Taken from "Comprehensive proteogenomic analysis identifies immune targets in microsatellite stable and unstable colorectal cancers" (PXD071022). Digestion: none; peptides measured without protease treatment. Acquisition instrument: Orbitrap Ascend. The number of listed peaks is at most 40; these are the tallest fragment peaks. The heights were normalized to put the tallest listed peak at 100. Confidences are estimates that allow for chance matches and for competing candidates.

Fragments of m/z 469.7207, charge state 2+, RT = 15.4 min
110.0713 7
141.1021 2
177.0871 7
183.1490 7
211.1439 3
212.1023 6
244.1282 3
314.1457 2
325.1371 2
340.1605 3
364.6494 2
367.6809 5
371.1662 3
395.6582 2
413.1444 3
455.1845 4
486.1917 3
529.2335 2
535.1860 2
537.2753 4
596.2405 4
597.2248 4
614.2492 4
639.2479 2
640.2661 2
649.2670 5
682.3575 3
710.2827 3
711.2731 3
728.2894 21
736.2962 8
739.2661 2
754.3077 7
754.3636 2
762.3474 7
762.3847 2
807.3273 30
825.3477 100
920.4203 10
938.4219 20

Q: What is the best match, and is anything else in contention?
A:
1. LPNQDGHSA (99%)

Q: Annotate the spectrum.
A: 110.0713 = immonium H; 177.0871 = y2; 183.1490 = a2; 211.1439 = b2; 212.1023 = int PN; 314.1457 = y3; 340.1605 = int PNQ; 364.6494 = y7 2+; 371.1662 = y4; 455.1845 = int PNQD; 486.1917 = y5; 596.2405 = y6-H2O; 597.2248 = y6-NH3; 614.2492 = y6; 649.2670 = int PNQDGH; 710.2827 = y7-H2O; 711.2731 = y7-NH3; 728.2894 = y7; 762.3474 = b7; 807.3273 = y8-H2O; 825.3477 = y8

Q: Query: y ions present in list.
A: y2, y3, y4, y5, y6, y7 and y8.